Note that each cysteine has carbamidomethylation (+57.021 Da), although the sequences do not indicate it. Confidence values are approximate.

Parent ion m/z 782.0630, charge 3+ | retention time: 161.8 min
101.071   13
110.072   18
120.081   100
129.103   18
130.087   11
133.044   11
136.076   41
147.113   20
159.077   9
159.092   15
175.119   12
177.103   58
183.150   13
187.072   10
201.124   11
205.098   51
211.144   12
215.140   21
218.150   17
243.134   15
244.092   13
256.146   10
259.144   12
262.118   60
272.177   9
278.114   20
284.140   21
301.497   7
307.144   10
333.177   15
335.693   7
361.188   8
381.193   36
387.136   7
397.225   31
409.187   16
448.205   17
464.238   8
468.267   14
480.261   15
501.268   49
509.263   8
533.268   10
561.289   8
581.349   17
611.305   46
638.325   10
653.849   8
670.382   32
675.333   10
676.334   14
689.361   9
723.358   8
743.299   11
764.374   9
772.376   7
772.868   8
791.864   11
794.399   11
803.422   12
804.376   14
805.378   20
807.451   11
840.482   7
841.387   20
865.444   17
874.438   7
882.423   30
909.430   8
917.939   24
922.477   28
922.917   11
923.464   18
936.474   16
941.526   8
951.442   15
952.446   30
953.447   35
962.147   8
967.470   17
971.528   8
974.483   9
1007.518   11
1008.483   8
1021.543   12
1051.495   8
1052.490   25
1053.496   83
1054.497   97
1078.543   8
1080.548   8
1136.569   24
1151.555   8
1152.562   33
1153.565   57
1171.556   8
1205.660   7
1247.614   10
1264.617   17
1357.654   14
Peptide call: IPWIAPECIQDVGNLHPAADK
Match confidence: firm
Modifications: only the fixed ones
Elemental formula: C105H162N28O31S
Mass error: -0.4 ppm
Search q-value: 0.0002
Taxon: Gallus gallus
Stretches of unproven order: I1-P2, P6-E7, N14-L15, P17-A18, A19-D20
Identified fragments:
101.071: imm(Q)
110.072: imm(H)
129.103: y1-H2O
130.087: y1-NH3
133.044: imm(C(cam))
147.113: y1
159.092: imm(W)
183.150: a2
211.144: b2
333.177: y3
387.136: internal-PEC
397.225: b3
501.268: y5
581.349: b5
638.325: y6
689.361: y13++
743.299: internal-PECIQD
807.451: b7
865.444: y8
882.423: y16++
909.430: y17-NH3++
917.939: y17++
922.477: y9
967.470: b8
974.483: y18++
1021.543: y10
1080.548: b9
1136.569: y11
1247.614: y12-NH3
1264.617: y12

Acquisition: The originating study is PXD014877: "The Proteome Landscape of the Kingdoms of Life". The sample: organism: Gallus gallus; fraction: high-pH fraction 7. Proteins were proteolysed with trypsin. Precursors were fragmented using HCD; instrument: Q Exactive.